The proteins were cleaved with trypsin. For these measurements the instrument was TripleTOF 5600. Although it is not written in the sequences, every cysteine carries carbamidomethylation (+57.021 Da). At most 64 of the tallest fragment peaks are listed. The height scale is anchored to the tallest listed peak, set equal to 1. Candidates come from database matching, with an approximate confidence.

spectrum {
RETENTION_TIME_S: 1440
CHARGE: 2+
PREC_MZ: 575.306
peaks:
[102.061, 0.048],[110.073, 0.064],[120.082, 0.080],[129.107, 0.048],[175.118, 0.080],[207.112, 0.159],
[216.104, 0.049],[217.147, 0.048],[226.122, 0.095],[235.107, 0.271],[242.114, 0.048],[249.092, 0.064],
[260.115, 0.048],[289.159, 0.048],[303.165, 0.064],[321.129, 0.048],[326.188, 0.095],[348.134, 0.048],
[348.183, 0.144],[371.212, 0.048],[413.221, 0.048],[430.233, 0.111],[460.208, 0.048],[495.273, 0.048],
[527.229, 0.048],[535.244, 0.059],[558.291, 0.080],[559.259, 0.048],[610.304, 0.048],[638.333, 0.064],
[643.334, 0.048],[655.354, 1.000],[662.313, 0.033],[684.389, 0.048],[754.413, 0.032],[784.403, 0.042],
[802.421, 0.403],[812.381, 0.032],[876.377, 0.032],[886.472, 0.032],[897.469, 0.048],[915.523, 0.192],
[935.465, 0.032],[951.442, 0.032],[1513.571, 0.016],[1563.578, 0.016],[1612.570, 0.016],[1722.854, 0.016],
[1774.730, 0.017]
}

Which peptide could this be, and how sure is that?
1. AYLFPQSPAR | 99%

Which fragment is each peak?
{"175.118": "y1", "430.233": "y4", "558.291": "y5", "655.354": "y6", "802.421": "y7", "235.107": "b2", "326.188": "y3-NH3", "413.221": "y4-NH3", "638.333": "y6-NH3", "784.403": "y7-H2O", "207.112": "a2", "120.082": "imm F"}

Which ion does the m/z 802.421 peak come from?
m/z: 802.421 | Ion: y7 | Description: the last 7 residues (FPQSPAR), charge 1+

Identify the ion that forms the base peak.
At m/z 655.354 the ion is y6, which denotes the last 6 residues (PQSPAR), charge 1+.

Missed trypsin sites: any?
Zero missed sites.